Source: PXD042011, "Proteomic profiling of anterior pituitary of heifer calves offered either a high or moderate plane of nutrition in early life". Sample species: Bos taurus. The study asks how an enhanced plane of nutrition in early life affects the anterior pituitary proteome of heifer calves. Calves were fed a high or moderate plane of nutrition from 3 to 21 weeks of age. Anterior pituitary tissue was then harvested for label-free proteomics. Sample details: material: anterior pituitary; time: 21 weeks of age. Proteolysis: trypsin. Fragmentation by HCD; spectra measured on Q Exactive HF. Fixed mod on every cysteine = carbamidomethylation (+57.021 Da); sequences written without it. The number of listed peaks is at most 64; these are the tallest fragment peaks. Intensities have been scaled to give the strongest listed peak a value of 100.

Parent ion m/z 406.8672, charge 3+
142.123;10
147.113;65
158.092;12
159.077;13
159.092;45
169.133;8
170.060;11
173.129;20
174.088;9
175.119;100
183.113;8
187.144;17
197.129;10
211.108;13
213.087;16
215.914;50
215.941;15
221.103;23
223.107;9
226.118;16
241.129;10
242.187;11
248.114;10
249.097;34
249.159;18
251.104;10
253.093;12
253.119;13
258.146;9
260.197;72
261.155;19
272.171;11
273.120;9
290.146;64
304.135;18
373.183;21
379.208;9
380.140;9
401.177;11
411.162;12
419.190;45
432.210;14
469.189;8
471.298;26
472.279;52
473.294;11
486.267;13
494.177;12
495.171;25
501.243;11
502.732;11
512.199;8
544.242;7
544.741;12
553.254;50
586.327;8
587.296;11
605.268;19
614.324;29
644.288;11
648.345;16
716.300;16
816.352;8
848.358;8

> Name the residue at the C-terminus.
Arginine [R].

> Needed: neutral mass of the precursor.
Taking the proton mass 1.00728 off the m/z and then multiplying by 3 gives 1217.580 Da.

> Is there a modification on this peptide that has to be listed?
No, there is none to report.

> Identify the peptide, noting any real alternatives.
LTRDQWEDR [very high]

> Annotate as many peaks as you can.
y1-17 158.092
imm(W) 159.092
y1 175.119
a2 187.144
b2-18 197.129
y2-17 273.120
y2 290.146
int(TRD) 373.183
y3-18 401.177
y3 419.190
b4 486.267
int(TRDQ) 501.243
y7^2 502.732
y8-17^2 544.741
y8^2 553.254
a5 586.327
y4 605.268
b5 614.324
y5-17 716.300
y6 848.358